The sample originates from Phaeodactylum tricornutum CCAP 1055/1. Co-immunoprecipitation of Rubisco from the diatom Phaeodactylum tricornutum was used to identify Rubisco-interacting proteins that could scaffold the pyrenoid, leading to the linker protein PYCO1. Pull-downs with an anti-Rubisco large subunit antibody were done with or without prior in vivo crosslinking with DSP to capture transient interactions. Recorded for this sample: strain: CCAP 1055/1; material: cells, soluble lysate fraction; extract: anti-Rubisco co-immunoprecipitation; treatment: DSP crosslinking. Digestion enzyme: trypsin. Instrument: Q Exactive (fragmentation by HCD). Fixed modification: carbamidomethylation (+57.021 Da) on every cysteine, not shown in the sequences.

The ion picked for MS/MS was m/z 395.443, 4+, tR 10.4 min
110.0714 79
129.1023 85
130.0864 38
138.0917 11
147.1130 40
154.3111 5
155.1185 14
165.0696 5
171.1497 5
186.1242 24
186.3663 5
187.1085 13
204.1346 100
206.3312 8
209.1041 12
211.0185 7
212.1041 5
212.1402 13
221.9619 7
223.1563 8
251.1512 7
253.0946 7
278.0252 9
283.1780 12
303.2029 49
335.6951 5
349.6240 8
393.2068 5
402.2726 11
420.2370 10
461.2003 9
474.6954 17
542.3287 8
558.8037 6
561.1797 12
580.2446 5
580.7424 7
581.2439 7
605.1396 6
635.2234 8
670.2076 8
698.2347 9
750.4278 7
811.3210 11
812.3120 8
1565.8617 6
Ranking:
#1 M[+15.9949]CGVD[-18.0106]HIHAGTVVGK (0.80)
Identified fragments: 147.1130 y1, 204.1346 y2, 303.2029 y3, 402.2726 y4, 561.1797 b5, 698.2347 b6, 349.6240 b6²⁺, 811.3210 b7, 474.6954 b8²⁺, 129.1023 y1-H2O, 130.0864 y1-NH3, 186.1242 y2-H2O, 187.1085 y2-NH3, 542.3287 y6-H2O, 750.4278 y8-H2O, 580.2446 b11-H2O²⁺, 209.1041 internal HA, 223.1563 internal HI-CO, 251.1512 internal HI, 110.0714 H immonium, 580.7424 b11-H2O²⁺ M+1, 581.2439 b11-H2O²⁺ M+2